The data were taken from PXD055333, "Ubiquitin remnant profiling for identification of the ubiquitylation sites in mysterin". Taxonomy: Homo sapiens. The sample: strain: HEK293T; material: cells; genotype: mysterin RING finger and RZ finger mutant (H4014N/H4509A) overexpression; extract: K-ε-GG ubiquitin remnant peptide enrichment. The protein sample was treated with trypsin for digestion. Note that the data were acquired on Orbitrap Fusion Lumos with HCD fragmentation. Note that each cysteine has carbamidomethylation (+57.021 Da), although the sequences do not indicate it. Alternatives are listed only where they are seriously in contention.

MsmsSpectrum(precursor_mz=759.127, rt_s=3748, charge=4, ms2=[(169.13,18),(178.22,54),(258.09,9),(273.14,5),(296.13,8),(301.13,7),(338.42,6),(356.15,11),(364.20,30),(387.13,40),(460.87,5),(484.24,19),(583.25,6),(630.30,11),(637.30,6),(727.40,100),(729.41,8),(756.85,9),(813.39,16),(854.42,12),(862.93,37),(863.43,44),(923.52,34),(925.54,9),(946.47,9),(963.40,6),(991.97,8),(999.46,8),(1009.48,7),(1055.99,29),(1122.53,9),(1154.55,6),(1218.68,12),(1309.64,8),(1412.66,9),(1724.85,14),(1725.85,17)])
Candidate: AK[GG]DTSSEEVNLSHIVPCEPVPEEKPK
Estimated confidence: low, 60%
Neutral mass: 3032.479 Da
Interpreted peaks:
ion	m/z
internal PC	258.09
internal PEE	356.15
y6²⁺	364.20
internal PCE	387.13
internal PEEK	484.24
internal PCEPV	583.25
y6	727.40
b13²⁺	756.85
b14²⁺	813.39
b15-NH3²⁺	854.42
b15²⁺	862.93
b15²⁺ iso1	863.43
y8	923.52
b18²⁺	1055.99
y11	1309.64
b15	1724.85
b15 iso1	1725.85